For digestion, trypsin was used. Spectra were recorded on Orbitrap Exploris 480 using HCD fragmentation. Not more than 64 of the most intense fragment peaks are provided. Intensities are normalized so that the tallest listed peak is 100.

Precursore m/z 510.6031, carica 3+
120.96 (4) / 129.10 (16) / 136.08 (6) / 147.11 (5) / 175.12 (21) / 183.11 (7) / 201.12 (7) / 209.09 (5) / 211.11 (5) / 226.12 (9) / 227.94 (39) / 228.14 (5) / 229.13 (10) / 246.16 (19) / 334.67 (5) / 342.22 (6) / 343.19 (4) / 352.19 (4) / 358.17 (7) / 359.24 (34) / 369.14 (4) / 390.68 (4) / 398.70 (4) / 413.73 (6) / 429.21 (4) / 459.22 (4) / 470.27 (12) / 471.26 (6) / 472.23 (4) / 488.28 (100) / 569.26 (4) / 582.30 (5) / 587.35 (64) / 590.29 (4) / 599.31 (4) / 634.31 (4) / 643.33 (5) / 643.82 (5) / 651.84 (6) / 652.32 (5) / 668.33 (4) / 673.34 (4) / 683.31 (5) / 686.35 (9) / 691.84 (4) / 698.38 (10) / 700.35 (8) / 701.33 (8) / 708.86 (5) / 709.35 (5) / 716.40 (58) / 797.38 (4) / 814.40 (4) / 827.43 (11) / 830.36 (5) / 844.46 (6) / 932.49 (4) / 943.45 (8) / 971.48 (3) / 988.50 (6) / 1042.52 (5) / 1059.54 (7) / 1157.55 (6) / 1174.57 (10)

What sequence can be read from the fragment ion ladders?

Precursor neutral mass is 1528.787 Da (m/z 510.6031, charge state 3+).

y series, read from the C-terminus, beginning at water plus a proton (19.018):
y1 175.12: +156.10 = R
y2 246.16: +71.04 = A
y3 359.24: +113.08 = L/I
y4 488.28: +129.04 = E
y5 587.35: +99.07 = V
y6 716.40: +129.05 = E
y7 844.46: +128.06 = Q
y9 988.50: +144.04 = tentatively G + S, order unknown
y10 1059.54: +71.04 = A
y11 1174.57: +115.03 = D
Final y -> MH+: 355.22 = a stretch of undetermined residues

b series, N-terminal end first, starting from the mass of a proton (1.007):
b2 228.14: +227.13 = tentatively A + R, or L/I + N, or Q + V, order unknown
b4 471.26: +243.12 = tentatively D + K, or G + W, or R + S, order unknown
b 599.31: +128.05 = tentatively Q, or A + G, order unknown
b 686.35: +87.04 = S
b 814.40: +128.05 = Q
b 943.45: +129.05 = E
b 1042.52: +99.07 = V

Joining the ladders at b 228.14 and y 1174.57: 128.09 = K
Joining the ladders at b 599.31 and y 988.50: 57.01 = G

The steps fix [227.13 Da]KDAGSQEVELAR, where a mass stands for residues that they leave open. Any L could be I.

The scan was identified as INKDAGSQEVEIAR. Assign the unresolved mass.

- IN: calculated 227.127, observed 227.13
Whole peptide: calculated 1528.785 Da, measured 1528.787.

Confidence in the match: 99%
Marked peaks: 488.28 y4; 587.35 y5; 716.40 y6; 359.24 y3; 175.12 y1; 246.16 y2; 470.27 y4-H2O; 827.43 y7-NH3; 1174.57 y11; 698.38 y6-H2O; 229.13 y2-NH3; 686.35 b7; 943.45 b9; 700.35 y13-NH3^2+; 1059.54 y10; 651.84 y12^2+; 342.22 y3-NH3; 1157.55 y11-NH3; 988.50 y9; 413.73 y7-H2O^2+; 844.46 y7; 471.26 b4; 228.14 b2; 1042.52 b10; 643.33 y12-NH3^2+; 582.30 b6-NH3; 334.67 b7-H2O^2+; 708.86 y13^2+; 211.11 b2-NH3; 599.31 b6; 472.23 b9^2+; 429.21 int. NKDA; 797.38 b8-NH3; 668.33 b7-H2O; 814.40 b8; 634.31 b12-NH3^2+; 398.70 b8-H2O^2+; 971.48 y9-NH3